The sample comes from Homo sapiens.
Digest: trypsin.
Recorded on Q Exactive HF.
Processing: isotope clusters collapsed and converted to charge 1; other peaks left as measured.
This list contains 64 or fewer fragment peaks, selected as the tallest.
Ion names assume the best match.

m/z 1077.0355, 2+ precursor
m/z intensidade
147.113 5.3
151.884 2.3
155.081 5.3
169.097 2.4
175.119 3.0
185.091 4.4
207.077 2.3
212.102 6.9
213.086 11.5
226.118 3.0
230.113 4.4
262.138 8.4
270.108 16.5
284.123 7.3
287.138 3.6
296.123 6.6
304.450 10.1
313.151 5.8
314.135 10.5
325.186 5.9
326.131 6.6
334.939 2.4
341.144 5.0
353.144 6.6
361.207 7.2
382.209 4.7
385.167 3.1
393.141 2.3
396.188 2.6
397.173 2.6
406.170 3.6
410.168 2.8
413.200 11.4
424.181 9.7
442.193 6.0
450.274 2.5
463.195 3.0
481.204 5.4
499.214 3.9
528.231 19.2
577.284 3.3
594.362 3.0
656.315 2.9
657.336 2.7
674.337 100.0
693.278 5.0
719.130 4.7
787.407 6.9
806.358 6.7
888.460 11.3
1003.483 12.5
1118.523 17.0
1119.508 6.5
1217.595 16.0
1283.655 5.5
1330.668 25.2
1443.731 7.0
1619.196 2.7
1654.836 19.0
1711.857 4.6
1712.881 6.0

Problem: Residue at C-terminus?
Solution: Lysine [K].

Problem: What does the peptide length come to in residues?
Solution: 21 amino acid residues.

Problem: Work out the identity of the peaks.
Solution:
147.113	y1
155.081	b2
185.091	int PS
212.102	int PN
213.086	int PD
230.113	int ATG
262.138	y2
270.108	b3
284.123	int PDA
296.123	int PSE-H2O
313.151	a4
314.135	int PSE
325.186	int PNI
341.144	b4
361.207	y3
382.209	int GPNI
413.200	int PSEV
424.181	b5-H2O
442.193	b5
481.204	b6-H2O
499.214	b6
528.231	int PSEVD
577.284	y5
656.315	y6-H2O
657.336	y12-NH3++
674.337	y6
693.278	b8-NH3
787.407	y7
806.358	b9-NH3
888.460	y8
1003.483	y9
1118.523	y10
1217.595	y11
1330.668	y12
1443.731	y13
1654.836	y15
1711.857	y16

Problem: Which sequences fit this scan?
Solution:
  GPDATGPNILVDDTLPSEVDK 99%

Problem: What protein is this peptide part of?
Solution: 116 kDa U5 small nuclear ribonucleoprotein component (EFTUD2, Q15029), residues 736 to 756.